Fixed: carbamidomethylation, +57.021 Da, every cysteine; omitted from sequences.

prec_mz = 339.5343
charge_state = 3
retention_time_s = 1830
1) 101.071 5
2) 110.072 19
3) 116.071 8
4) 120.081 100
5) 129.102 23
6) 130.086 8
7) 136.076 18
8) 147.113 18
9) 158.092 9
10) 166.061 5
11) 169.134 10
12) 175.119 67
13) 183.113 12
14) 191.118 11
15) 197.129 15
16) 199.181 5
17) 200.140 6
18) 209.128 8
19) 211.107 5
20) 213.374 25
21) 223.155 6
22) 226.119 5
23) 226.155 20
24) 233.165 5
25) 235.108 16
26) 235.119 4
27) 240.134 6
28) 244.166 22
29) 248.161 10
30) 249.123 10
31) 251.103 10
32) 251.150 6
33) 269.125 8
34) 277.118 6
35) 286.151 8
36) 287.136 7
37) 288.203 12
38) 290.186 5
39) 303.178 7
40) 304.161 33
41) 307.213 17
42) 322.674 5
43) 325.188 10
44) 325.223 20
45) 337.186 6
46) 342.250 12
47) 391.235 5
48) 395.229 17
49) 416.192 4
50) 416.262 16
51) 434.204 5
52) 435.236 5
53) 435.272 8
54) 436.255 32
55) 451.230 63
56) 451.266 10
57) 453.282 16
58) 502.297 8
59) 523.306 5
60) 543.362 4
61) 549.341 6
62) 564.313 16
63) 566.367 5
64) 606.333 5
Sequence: KPVQIFER
How sure: 0.99
Elemental formula: C47H77N13O12
Intensity explained: 57%
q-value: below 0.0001
From protein: Deoxyguanosine kinase, mitochondrial (DGUOK, Q16854)
Organism: Homo sapiens
Annotated peaks: 101.071 imm Q; 120.081 imm F; 158.092 y1-NH3; 169.134 PV-CO internal; 175.119 y1; 197.129 PV internal; 209.128 b2-NH3; 226.119 y3(2+); 226.155 b2; 249.123 FE-CO internal; 277.118 FE internal; 286.151 y2-H2O; 287.136 y2-NH3; 304.161 y2; 307.213 b3-H2O; 325.188 PVQ internal; 325.223 b3; 434.204 y3-NH3; 435.272 b4-H2O; 436.255 b4-NH3; 451.230 y3; 453.282 b4; 549.341 b5-NH3; 564.313 y4; 566.367 b5

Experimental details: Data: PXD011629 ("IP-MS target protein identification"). Sample details: material: SDS-PAGE gel band of immunoprecipitate; treatment: immunoprecipitation with monoclonal antibody; extract: antibody pull-down, in-gel digest. Enzymatic digestion was performed using trypsin. Precursor fragmentation: HCD.